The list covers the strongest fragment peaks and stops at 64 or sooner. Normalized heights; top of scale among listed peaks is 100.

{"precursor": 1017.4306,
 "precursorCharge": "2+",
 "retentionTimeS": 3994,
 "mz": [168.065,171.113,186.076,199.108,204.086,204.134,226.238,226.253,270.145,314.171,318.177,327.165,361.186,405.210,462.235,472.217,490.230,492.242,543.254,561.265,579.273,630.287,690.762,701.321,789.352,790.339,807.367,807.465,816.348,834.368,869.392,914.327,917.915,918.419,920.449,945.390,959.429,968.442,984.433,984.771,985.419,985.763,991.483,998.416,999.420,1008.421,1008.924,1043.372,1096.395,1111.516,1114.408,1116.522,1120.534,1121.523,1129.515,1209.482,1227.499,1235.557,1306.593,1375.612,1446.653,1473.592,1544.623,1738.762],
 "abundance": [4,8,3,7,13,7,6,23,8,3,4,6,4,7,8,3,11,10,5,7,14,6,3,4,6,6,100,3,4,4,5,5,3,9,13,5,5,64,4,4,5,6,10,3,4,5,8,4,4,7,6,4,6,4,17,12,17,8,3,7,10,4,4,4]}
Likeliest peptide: TPAGYAS(ph)ADEALPMSSSNGK (prob. 99%)
Modified residues: phosphorylation on S7
Formula: C81H129N22O35PS
Calculated mass: 2032.8449 Da
Share of listed intensity explained: 79%
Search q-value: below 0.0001
Observed mass: 2032.847 Da
Order taken from the database: T1-P2, P13-M14, G19-K20
Assignments:
- 171.113: a2
- 199.108: b2
- 204.134: y2
- 270.145: b3
- 314.171: internal EAL
- 318.177: y3
- 327.165: b4
- 405.210: y4
- 462.235: a5
- 472.217: b5-H2O
- 490.230: b5
- 492.242: y5
- 543.254: b6-H2O
- 561.265: b6
- 579.273: y6
- 630.287: b7-H3PO4
- 701.321: b8-H3PO4
- 789.352: y8-H2O
- 790.339: y8-NH3
- 807.367: y8
- 816.348: b9-H3PO4
- 869.392: y18-H3PO4++
- 914.327: b9
- 917.915: y19-H3PO4++
- 920.449: y9
- 945.390: b10-H3PO4
- 968.442: parent-H3PO4++
- 991.483: y10
- 1008.421: parent-H2O++
- 1008.924: parent-NH3++
- 1043.372: b10
- 1096.395: b11-H2O
- 1114.408: b11
- 1120.534: y11
- 1129.515: b12-H3PO4
- 1209.482: b12-H2O
- 1227.499: b12
- 1235.557: y12
- 1306.593: y13
- 1375.612: y14-H3PO4
- 1446.653: y15-H3PO4
- 1473.592: y14
- 1544.623: y15

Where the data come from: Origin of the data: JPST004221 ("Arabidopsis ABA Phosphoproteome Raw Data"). This one is from Arabidopsis thaliana. The digesting enzyme was trypsin. The peptide ions were fragmented by HCD; the mass spectrometer was Q Exactive.